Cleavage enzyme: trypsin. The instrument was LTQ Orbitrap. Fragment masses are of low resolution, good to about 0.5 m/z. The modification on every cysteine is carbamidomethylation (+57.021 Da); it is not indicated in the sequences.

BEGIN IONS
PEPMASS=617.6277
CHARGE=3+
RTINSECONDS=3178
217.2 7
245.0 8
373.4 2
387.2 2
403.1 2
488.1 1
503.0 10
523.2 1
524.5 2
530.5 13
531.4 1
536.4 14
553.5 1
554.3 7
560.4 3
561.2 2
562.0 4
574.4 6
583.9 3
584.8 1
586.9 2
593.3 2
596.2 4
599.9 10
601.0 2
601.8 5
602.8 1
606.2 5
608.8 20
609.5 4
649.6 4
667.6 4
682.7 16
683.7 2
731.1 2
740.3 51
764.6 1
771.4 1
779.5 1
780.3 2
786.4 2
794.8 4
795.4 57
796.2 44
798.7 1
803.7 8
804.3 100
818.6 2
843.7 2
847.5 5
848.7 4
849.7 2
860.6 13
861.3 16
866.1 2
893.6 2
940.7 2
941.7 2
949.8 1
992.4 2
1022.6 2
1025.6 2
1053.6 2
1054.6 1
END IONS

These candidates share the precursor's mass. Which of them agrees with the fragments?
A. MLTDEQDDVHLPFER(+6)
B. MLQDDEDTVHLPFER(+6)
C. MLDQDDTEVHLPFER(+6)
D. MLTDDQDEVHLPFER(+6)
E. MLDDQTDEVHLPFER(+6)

B - MLQDDEDTVHLPFER(+6). Match counts for b and y ions: 9 for A, 17 for B, 12 for C, 10 for D and 11 for E.

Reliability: 99%
Peak assignments:
217.2 → a2
245.0 → b2
503.0 → y8^2
536.4 → y13^3 or y4-18
554.3 → y4
560.4 → y9^2
682.7 → y11^2
740.3 → y12^2
786.4 → y6-18
794.8 → y13-18^2
803.7 → y13^2
804.3 → y6
860.6 → y14^2